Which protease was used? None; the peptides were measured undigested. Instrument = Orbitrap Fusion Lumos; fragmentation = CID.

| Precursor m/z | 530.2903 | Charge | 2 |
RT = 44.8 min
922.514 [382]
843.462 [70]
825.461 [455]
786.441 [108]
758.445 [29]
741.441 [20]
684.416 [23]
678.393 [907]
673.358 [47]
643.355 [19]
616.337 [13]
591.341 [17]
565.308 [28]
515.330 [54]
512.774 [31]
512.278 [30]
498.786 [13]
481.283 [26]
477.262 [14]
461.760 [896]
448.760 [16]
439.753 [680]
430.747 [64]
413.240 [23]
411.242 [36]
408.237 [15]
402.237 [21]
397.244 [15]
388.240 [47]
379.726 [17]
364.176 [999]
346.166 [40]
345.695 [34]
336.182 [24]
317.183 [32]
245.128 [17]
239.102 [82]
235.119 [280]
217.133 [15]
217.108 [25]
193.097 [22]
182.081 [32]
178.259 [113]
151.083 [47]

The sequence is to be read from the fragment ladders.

The neutral mass calculated from the precursor m/z 530.2903 and charge 2+ is 1058.566 Da.

y series | from C-terminus | start H2O + H+ (19.018):
y1 182.081: +163.063 = Y
y2 239.102: +57.021 = G
y 565.308: +326.206 = a gap that this step does not resolve
y 678.393: +113.085 = L/I
y 825.461: +147.068 = F
y 922.514: +97.053 = P
Remainder from the last y ion to MH+: 137.06 = H

That gives HPFL{326.206}GY; these steps do not settle the rest. L = Leu or Ile.

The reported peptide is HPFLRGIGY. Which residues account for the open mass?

- RGI: calculated 326.207, observed 326.206
Calculated mass 1058.566 Da; observed 1058.566 Da.

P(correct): 99%
Matched peaks:
182.081	y(1)+
239.102	y(2)+
565.308	y(5)+
678.393	y(6)+
825.461	y(7)+
922.514	y(8)+
461.760	y(8)++
235.119	b(2)+
411.242	b(7)++
439.753	b(8)++
217.108	b(2)-H2O+
364.176	b(3)-H2O+
477.262	b(4)-H2O+
317.183	b(5)-H2O++
345.695	b(6)-H2O++
402.237	b(7)-H2O++
430.747	b(8)-H2O++
217.133	PF-CO internal
245.128	PF internal
684.416	PFLRGI internal